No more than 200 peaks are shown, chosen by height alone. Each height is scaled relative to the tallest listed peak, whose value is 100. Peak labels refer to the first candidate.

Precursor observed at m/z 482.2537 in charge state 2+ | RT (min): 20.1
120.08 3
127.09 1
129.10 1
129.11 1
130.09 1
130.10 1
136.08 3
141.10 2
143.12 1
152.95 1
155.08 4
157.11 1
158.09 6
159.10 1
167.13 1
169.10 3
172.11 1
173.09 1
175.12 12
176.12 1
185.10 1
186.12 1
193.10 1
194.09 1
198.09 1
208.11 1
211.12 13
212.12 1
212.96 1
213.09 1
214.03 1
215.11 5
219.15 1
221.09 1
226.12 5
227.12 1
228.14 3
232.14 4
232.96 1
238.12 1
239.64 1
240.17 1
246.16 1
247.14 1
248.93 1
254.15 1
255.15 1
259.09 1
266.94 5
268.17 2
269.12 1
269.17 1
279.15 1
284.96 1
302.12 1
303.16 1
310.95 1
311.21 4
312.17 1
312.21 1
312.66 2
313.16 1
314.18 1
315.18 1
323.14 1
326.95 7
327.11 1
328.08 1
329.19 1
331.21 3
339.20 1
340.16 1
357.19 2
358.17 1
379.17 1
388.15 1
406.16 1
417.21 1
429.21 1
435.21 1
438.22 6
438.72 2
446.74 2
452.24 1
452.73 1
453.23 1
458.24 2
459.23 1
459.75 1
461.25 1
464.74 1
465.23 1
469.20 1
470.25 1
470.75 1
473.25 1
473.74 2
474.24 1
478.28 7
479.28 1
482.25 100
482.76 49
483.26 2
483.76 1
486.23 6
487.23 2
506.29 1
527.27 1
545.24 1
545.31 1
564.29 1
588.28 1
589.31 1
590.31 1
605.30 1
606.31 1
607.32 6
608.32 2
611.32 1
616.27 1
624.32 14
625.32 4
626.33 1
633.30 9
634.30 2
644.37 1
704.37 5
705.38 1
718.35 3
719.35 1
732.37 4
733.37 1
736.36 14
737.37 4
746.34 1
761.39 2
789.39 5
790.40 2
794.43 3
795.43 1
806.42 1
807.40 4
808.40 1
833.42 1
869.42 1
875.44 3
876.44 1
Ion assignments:
y1+ +R 175.12
y2+ +G 232.14
y3+ +V 331.21
y4+ +F 478.28
y4++ 239.64
y5+ +E 607.32
y6+ +E 736.36
y7++ +R 446.74
b2+ +AR 228.14
b3+ +E 357.19
b4+ +E 486.23
b5+ +F 633.30
b6+ +V 732.37
b7+ +G 789.39
y1-H2O+ 157.11
y1-NH3+ 158.09
y2-NH3+ 215.11
y3-NH3+ 314.18
y4-NH3+ 461.25
y5-H2O+ 589.31
y6-H2O+ 718.35
y7-NH3+ 875.44
y7-NH3++ 438.22
b2-NH3+ 211.12
b3-NH3+ 340.16
b4-NH3+ 469.20
b5-NH3+ 616.27
b6-NH3++ 358.17
a3+ 329.19
a4+ 458.24
a5+ 605.30
a6+ 704.37
a7+ 761.39
precursor-H2O++ 473.25
precursor-NH3++ 473.74
precursor++ 482.25
internal FV-CO 219.15
internal FV 247.14
internal EE 259.09
internal EEF-H2O 388.15
internal EEF 406.16
immonium F 120.08
immonium R 129.11
y1-NH3+ isotope 159.10
y1+ isotope 176.12
b2-NH3+ isotope 212.12
y7-NH3++ isotope 438.72
precursor-NH3++ isotope 474.24
y4+ isotope 479.28
precursor++ isotope 482.76
precursor++ 2nd isotope 483.26
precursor++ 3rd isotope 483.76
b4+ isotope 487.23
y5-H2O+ isotope 590.31
a5+ isotope 606.31
y5+ isotope 608.32
b5+ isotope 634.30
a6+ isotope 705.38
y6-H2O+ isotope 719.35
b6+ isotope 733.37
y6+ isotope 737.37
b7+ isotope 790.40
y7-NH3+ isotope 876.44
Interpretation: AREEFVGR
ID confidence: 0.99
Modifications: none
Formula: C41H66N14O13
Error: -0.6 ppm
Explained intensity: 74%
Bonds covered: 7 of 7
Protein: Ribonuclease R (rnr, A0A918PU00)
Position in protein: 156-163
Precursor neutral mass: 962.493 Da

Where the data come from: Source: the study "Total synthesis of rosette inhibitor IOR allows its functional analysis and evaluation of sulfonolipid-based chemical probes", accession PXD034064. Photoaffinity probe (7.5 µM) labelling with UV crosslinking, then click chemistry to biotin-TAMRA. Streptavidin enrichment with on-bead trypsin/Lys-C digestion, or in-gel digestion. Nano-LC on a 50 cm C18 column, DDA on Q Exactive Plus/HF. The digestion used trypsin.